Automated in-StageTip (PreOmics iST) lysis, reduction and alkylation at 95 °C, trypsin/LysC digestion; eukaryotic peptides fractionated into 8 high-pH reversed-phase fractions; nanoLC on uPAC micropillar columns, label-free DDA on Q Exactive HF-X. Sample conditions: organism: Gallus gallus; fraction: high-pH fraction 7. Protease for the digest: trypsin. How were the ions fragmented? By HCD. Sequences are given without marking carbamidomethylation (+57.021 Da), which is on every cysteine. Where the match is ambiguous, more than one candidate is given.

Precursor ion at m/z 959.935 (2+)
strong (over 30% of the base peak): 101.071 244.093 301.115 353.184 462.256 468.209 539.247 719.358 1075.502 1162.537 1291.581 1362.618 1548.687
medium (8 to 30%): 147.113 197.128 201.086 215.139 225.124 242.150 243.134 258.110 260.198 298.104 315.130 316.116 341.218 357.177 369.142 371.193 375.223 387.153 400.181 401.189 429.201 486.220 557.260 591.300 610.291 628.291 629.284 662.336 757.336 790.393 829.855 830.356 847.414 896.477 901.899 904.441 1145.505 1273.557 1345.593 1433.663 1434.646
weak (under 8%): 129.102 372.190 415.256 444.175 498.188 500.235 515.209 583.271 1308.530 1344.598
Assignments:
m/z 147.113: y1 +K
m/z 260.198: y2 +L
m/z 375.223: y3 +D
m/z 462.256: y4 +S
m/z 591.300: y5 +E
m/z 662.336: y6 +A
m/z 719.358: y7 +G
m/z 790.393: y8 +A
m/z 847.414: y9 +G
m/z 904.441: y10 +G
m/z 1075.502: y12 +NG
m/z 1162.537: y13 +S
m/z 1291.581: y14 +E
m/z 1362.618: y15 +A
m/z 1433.663: y16 +A
m/z 1548.687: y17 +D
m/z 243.134: b2 +EL
m/z 371.193: b3 +Q
m/z 486.220: b4 +D
m/z 557.260: b5 +A
m/z 628.291: b6 +A
m/z 757.336: b7 +E
m/z 129.102: y1-H2O
m/z 1145.505: y13-NH3
m/z 1273.557: y14-H2O
m/z 1344.598: y15-H2O
m/z 1345.593: y15-NH3
m/z 830.356: y18-NH3++
m/z 225.124: b2-H2O
m/z 353.184: b3-H2O
m/z 468.209: b4-H2O
m/z 539.247: b5-H2O
m/z 610.291: b6-H2O
m/z 215.139: a2
m/z 201.086: internal-AE
m/z 242.150: internal-LQ
m/z 244.093: internal-QD
m/z 258.110: internal-DAA
m/z 315.130: internal-QDA
m/z 357.177: internal-LQD
m/z 387.153: internal-DAAE
m/z 101.071: imm. Q
Peptide call: ELQDAAESNGGGAGAESDLK [99%]
Formula: C76H123N23O35
Monoisotopic mass: 1917.8552 Da
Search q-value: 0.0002
Organism: Gallus gallus